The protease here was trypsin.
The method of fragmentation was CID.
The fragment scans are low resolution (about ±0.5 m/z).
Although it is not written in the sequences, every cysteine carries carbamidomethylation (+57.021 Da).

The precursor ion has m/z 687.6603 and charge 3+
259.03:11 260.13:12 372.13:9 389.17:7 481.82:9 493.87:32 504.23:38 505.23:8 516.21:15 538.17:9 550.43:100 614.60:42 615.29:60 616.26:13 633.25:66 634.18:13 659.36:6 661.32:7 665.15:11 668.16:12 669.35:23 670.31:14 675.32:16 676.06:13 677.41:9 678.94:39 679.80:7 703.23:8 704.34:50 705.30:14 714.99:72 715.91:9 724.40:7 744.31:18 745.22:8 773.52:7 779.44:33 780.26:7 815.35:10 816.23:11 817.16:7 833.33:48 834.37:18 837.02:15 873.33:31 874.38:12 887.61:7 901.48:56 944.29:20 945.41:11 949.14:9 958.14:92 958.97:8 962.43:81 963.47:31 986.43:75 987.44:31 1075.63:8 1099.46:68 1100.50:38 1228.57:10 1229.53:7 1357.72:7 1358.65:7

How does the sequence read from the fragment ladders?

From precursor m/z 687.6603 and charge 3+, the neutral mass comes to 2059.959 Da.

For the y series, read from the C-terminus and start from water plus a proton (19.018):
y2 260.13: +241.11 = tentatively K/Q + L/I, order unknown
y3 389.17: +129.04 = E
y4 504.23: +115.06 = D
y5 633.25: +129.02 = E
y6 704.34: +71.09 = A
y7 833.33: +128.99 = E
y8 962.43: +129.10 = E
The last y ion falls 1098.54 short of MH+, which corresponds to an unresolved gap

b-ion ladder, read starting at the N-terminus, from a single proton (1.007):
b(n) 516.21: +515.20 = an unresolved gap
b(n) 615.29: +99.08 = V
b(n) 744.31: +129.02 = E
b(n) 873.33: +129.02 = E
b(n) 986.43: +113.10 = L/I
b(n) 1099.46: +113.03 = L/I
b(n) 1228.57: +129.11 = E
b(n) 1357.72: +129.15 = E

Putting the steps together: [515.20 Da]VEELLEEAEDE[241.11 Da]. This is not a full sequence. L stands for leucine or isoleucine, which have the same mass.

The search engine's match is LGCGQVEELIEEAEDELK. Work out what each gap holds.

515.20 Da is LGC[Carbamidomethyl]GQ, whose residues add up to 515.216.
241.11 Da is LK, whose residues add up to 241.179.
The whole peptide comes to 2059.962 Da, against 2059.959 measured.

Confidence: 0.99
What each peak is:
y(2) 260.13
y(3) 389.17
y(4) 504.23
y(5) 633.25
y(6) 704.34
y(7) 833.33
y(8) 962.43
y(8)^2+ 481.82
y(9)^2+ 538.17
y(11)^2+ 659.36
y(13)^2+ 773.52
b(5) 516.21
b(6) 615.29
b(7) 744.31
b(8) 873.33
b(9) 986.43
b(9)^2+ 493.87
b(10) 1099.46
b(10)^2+ 550.43
b(11) 1228.57
b(11)^2+ 614.60
b(12) 1357.72
b(13)^2+ 714.99
b(14)^2+ 779.44
b(15)^2+ 837.02
b(16)^2+ 901.48
b(17)^2+ 958.14
y(3)-NH3 372.13
y(7)-H2O 815.35
y(7)-NH3 816.23
y(8)-H2O 944.29
b(17)-H2O^2+ 949.14
y(4) iso1 505.23
y(5) iso1 634.18
y(6) iso1 705.30
b(7) iso1 745.22
y(7)-NH3 iso1 817.16
y(7) iso1 834.37
b(8) iso1 874.38
y(8) iso1 963.47
b(9) iso1 987.44
b(10) iso1 1100.50
b(11) iso1 1229.53
b(12) iso1 1358.65